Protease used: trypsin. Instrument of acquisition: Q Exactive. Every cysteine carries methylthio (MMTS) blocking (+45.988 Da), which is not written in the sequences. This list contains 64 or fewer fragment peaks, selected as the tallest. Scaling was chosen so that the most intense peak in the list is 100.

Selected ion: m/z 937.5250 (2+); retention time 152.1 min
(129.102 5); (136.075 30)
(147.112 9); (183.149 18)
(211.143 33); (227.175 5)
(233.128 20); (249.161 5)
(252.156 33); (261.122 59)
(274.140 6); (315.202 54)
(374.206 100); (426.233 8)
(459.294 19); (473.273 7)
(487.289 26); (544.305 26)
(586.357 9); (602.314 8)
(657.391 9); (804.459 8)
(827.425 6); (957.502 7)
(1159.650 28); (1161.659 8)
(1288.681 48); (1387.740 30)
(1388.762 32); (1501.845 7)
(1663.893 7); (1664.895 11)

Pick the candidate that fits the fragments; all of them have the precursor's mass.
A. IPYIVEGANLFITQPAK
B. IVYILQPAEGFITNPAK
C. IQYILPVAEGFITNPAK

A, sequence IPYIVEGANLFITQPAK. Matched ions (b and y): 14 for A, 2 for B and 2 for C.

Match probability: 99%
Assignments:
374.206	b3
261.122	internal PY
315.202	y3
1288.681	y12
211.143	b2
1387.740	y13
136.075	immonium Y
1159.650	y11
487.289	b4
544.305	y5
233.128	internal PY-28
459.294	a4
183.149	a2
1664.895	y15 isotope
657.391	y6
147.112	y1
586.357	b5
602.314	internal PYIVE
426.233	y4-17
804.459	y7
1663.893	y15
957.502	b9
473.273	internal PYIV
129.102	y1-18